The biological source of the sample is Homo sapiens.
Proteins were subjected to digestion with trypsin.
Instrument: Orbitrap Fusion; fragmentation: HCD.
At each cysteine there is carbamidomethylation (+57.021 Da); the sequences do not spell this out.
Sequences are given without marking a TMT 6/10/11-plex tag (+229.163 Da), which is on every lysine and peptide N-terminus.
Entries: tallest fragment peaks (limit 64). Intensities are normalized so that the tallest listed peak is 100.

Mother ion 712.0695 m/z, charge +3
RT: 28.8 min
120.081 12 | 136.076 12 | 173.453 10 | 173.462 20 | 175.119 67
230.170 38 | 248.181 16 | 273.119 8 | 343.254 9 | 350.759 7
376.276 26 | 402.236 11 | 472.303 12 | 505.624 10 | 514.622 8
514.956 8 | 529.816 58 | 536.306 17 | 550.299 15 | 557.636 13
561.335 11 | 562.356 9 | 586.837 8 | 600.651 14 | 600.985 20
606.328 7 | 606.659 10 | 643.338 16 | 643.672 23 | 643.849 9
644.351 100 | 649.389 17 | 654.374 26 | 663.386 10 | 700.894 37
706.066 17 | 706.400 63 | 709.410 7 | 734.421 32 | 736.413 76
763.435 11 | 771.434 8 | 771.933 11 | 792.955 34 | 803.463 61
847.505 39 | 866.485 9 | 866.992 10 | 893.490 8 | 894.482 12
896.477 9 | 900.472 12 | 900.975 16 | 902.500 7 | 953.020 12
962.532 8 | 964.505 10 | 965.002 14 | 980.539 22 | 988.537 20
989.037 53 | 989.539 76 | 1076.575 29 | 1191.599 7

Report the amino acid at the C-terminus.
Arginine, R.

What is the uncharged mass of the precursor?
2133.187 Da. Working: subtract the proton mass 1.00728 from the m/z, then multiply by 3.

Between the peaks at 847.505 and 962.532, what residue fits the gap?
The match is aspartate (D): gap 115.027, residue mass 115.027.

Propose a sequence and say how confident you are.
- LKNEDNDIAIFIDR (99%)

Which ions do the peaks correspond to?
imm F 120.08
y1 175.12
whole tag 230.17
y2-NH3 273.12
b1 343.25
b2^2 350.76
b4^2 472.30
b5^2 529.82
y4 550.30
b6^2 586.84
b7^2 644.35
y5 663.39
b8^2 700.89
parent-H2O^3 706.07
parent-NH3^3 706.40
y6 734.42
b9^2 736.41
b10^2 792.96
y7 847.51
b11^2 866.49
b11^2 iso1 866.99
y13^2 896.48
y8 962.53
b13^2 980.54
y9 1076.58
y10 1191.60

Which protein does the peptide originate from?
Disintegrin and metalloproteinase domain-containing protein 32 (ADAM32, Q8TC27), residues 146 to 159.

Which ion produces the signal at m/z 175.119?
The peak at m/z 175.119 belongs to y1, i.e. the last residue (R), charge 1+.